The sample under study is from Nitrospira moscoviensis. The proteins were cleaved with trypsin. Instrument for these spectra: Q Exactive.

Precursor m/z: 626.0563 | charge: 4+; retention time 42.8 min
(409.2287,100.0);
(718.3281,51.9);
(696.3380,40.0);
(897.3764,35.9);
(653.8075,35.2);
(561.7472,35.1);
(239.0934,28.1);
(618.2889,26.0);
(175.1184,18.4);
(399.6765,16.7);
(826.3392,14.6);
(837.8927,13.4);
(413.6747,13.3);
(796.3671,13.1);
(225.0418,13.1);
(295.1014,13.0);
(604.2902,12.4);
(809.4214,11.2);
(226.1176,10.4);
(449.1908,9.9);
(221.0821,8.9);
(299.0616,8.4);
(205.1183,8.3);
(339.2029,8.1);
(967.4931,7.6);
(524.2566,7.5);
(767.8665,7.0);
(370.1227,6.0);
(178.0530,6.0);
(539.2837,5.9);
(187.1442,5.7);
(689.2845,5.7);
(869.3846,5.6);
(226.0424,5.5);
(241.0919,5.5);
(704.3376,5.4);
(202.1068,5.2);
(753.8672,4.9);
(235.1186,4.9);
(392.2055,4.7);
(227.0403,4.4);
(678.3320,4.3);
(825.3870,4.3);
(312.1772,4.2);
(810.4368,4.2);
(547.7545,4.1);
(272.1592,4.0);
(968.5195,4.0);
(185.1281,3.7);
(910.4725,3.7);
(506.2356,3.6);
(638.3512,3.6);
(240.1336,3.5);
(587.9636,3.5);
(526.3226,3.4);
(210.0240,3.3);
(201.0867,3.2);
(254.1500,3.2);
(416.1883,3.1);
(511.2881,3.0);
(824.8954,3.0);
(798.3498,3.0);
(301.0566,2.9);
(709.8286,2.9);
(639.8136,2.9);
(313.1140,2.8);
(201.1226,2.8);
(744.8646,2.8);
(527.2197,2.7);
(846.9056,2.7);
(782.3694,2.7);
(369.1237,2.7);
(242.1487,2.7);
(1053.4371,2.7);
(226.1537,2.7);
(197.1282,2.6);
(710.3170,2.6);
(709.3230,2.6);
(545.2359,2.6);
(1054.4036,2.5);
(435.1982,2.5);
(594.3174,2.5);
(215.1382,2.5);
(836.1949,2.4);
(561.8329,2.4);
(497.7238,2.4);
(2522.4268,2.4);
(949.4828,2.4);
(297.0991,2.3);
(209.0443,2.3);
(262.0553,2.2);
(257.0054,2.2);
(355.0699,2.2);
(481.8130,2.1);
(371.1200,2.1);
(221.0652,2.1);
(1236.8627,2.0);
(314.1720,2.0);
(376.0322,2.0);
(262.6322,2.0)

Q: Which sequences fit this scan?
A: SGRDESGHAPQLAEVGTLATDPHR, 0.99

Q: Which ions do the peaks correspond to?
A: y1 175.1184 | internal-LA 185.1281 | internal-TL-28 187.1442 | internal-TL-18 197.1282 | internal-AE 201.0867 | y3^2 205.1183 | internal-TL 215.1382 | internal-PQ 226.1176 | internal-PH 235.1186 | internal-QL 242.1487 | internal-GTL-18 254.1500 | y4^2 262.6322 | internal-GTL 272.1592 | y2 312.1772 | internal-LAE 314.1720 | internal-PQL 339.2029 | y3-17 392.2055 | y3 409.2287 | b8^2 413.6747 | b4 416.1883 | b9^2 449.1908 | b10^2 497.7238 | y4 524.2566 | b5-18 527.2197 | internal-PQLAE 539.2837 | b5 545.2359 | b11^2 561.7472 | b12^2 618.2889 | internal-PQLAEV 638.3512 | b13^2 653.8075 | y6-18 678.3320 | b7 689.2845 | y6 696.3380 | b14-18^2 709.3230 | b14-18^2 iso1 709.8286 | b14^2 718.3281 | b15^2 767.8665 | b16^2 796.3671 | a8 798.3498 | y7 809.4214 | b8 826.3392 | b17-18^2 837.8927 | b17^2 846.9056 | a9 869.3846 | b9 897.3764 | y8 910.4725 | y9-18 949.4828 | y9 967.4931